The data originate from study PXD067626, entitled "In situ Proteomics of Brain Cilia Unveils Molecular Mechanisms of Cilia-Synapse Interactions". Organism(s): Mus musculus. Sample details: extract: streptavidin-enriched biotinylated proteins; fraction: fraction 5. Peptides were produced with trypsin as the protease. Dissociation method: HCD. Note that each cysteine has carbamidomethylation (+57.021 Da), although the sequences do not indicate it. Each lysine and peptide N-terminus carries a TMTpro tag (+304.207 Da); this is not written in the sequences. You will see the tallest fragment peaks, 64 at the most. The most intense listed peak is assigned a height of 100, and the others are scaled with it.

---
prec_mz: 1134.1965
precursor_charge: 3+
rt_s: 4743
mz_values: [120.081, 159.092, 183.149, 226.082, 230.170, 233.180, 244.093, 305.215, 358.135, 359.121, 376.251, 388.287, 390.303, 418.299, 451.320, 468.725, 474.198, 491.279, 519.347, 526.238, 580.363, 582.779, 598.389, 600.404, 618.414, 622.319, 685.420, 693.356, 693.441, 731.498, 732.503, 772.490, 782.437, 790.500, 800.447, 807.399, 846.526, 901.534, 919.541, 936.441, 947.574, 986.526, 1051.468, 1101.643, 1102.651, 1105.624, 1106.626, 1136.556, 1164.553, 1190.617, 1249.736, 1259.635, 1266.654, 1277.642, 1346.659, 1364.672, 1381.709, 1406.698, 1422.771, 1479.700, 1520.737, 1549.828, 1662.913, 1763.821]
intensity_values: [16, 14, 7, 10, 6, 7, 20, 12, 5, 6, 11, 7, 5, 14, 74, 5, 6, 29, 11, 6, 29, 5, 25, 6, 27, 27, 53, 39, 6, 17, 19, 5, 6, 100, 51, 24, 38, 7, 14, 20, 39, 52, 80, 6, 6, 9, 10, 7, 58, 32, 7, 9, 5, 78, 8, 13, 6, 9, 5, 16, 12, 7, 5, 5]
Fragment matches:
ion	m/z
immonium F	120.081
immonium W	159.092
internal NE-H2O	226.082
internal NE	244.093
tag ion	305.215
internal NEN	358.135
internal NED	359.121
b1	376.251
y1	451.320
b2	491.279
y2	598.389
b3	622.319
y3	685.420
b4	693.356
y4-H2O	782.437
y4	800.447
b5	807.399
b6	936.441
y5	986.526
b7	1051.468
a8	1136.556
b8	1164.553
y7	1190.617
b9-H2O	1259.635
b9	1277.642
b10-H2O	1346.659
b10	1364.672
y9	1406.698
b11	1479.700
y10	1520.737
y12	1763.821
Sequences that fit:
* ADMANEDLLSDGTNENESGFWDSFK	99%
Modified residues: only the fixed ones
Error: -0.6 ppm
Intensity explained: 64%
Bonds covered: 20 of 24
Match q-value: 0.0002
Protein match: UDP-glucose:glycoprotein glucosyltransferase 1 (Uggt1, Q6P5E4)
Protein's organism: Mus musculus
Stretches of unproven order: G12-T13, N14-E15, E17-S18, G19-F20